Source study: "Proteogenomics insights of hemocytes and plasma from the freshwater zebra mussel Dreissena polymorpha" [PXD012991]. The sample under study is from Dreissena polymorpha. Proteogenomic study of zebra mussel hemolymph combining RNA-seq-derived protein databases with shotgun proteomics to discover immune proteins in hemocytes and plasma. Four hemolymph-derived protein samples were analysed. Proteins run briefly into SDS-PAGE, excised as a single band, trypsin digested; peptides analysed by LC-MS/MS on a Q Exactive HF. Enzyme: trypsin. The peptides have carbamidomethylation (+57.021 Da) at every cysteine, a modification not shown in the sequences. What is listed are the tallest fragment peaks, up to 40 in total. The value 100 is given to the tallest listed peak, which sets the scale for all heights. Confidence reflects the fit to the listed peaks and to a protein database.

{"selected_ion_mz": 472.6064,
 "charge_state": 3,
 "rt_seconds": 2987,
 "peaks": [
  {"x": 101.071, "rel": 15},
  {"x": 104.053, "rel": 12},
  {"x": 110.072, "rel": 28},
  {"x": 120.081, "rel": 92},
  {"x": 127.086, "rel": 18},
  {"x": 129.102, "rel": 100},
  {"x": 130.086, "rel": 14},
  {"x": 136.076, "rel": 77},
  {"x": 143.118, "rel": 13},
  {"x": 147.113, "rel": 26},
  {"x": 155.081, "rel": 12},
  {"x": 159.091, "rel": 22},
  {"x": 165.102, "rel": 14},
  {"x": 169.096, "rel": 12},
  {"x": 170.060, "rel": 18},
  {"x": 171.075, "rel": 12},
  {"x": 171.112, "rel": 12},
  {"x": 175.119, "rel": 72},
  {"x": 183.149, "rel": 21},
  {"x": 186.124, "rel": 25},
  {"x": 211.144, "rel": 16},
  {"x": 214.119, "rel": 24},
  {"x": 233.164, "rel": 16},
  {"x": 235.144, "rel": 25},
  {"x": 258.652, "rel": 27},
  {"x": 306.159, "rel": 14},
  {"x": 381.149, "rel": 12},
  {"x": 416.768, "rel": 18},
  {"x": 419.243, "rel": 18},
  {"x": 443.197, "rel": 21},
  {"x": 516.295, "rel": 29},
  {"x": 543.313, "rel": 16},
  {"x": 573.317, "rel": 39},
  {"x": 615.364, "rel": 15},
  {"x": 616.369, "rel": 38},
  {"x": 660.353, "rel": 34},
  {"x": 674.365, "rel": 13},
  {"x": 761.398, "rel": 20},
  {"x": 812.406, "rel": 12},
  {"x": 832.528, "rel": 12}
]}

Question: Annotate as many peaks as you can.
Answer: 175.12 (y1) | 306.16 (y2) | 419.24 (y3) | 516.30 (y4) | 258.65 (y4++) | 573.32 (y5) | 660.35 (y6) | 761.40 (y7) | 104.05 (immonium M)

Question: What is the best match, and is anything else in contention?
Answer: IKVNISTSGPLMR (very strong, 99%)

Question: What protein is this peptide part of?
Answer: RRM domain-containing protein (DPMN_181080, A0A9D4DDS2), residues 435 to 447.

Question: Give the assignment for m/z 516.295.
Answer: Ion y4 is the peak at m/z 516.295: the last 4 residues (PLMR), charge 1+.

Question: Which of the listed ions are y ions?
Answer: y1, y2, y3, y4, y5, y6 and y7.